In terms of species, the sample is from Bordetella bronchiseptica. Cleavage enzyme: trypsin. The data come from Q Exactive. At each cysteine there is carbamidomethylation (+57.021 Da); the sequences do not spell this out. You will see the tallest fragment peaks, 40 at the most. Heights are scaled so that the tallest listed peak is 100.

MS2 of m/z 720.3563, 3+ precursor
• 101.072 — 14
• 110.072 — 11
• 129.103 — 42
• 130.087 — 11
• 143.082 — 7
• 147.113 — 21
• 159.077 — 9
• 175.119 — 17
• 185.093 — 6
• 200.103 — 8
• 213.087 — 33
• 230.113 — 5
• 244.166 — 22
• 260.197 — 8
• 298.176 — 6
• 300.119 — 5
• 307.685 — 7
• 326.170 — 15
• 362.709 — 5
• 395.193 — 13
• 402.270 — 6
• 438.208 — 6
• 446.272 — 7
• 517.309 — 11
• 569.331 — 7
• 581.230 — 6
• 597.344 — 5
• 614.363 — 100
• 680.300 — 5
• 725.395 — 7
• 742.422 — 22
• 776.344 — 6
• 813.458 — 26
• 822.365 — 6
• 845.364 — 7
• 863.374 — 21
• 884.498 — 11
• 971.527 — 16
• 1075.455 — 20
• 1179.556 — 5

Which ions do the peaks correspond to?
m/z 175.119: y1
m/z 446.272: y4
m/z 517.309: y5
m/z 614.363: y6
m/z 307.685: y6^2
m/z 742.422: y7
m/z 813.458: y8
m/z 884.498: y9
m/z 971.527: y10
m/z 776.344: b7
m/z 863.374: b8
m/z 1075.455: b10
m/z 725.395: y7-NH3
m/z 362.709: y7-H2O^2
m/z 845.364: b8-H2O
m/z 143.082: internal AA
m/z 159.077: internal SA
m/z 185.093: internal SP
m/z 200.103: internal AQ
m/z 213.087: internal PD
m/z 230.113: internal SAA
m/z 300.119: internal SPD
m/z 326.170: internal PDI
m/z 101.072: immonium Q

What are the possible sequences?
KDETSNTSPDISAAQPASALR (confidence 0.99)

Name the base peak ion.
mz=614.363; ion=y6; description=the last 6 residues (PASALR), charge 1+

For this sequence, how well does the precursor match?
That is an error of -1.5 ppm, since the calculated m/z is 720.3573.